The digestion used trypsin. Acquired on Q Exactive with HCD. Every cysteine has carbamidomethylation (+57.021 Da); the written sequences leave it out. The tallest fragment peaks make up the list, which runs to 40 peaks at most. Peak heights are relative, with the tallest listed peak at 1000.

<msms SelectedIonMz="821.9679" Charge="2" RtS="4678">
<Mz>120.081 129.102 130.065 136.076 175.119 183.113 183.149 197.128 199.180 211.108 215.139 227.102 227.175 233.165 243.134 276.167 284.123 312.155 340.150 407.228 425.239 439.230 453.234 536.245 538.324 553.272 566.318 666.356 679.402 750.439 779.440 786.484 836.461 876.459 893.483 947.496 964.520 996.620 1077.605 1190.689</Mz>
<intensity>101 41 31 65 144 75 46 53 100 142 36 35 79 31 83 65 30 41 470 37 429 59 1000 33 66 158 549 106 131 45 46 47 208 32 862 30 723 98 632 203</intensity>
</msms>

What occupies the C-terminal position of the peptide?
R, arginine.

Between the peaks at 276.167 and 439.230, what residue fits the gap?
The spacing comes out at 163.063. That corresponds to tyrosine (Y), residue mass 163.063.

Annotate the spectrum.
136.076	immonium Y
175.119	y1
183.113	a2
199.180	int. II-CO
211.108	b2
215.139	int. EI-CO
227.175	int. II
243.134	int. EI
276.167	y2
312.155	a3
340.150	b3
425.239	a4
439.230	y3
453.234	b4
536.245	y4-NH3
538.324	a5
553.272	y4
566.318	b5
666.356	y5
679.402	b6
750.439	b7
779.440	y6
836.461	y7
876.459	y8-NH3
893.483	y8
947.496	y9-NH3
964.520	y9
1077.605	y10
1190.689	y11

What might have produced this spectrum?
* (-17.03)-QVEIILAGGLLNYTR (0.99)

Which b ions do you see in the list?
b2, b3, b4, b5, b6 and b7.

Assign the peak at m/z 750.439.
m/z: 750.439 | Ion: b7 | Description: the first 7 residues (QVEIILA), charge 1+

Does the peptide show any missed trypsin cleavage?
Zero missed sites.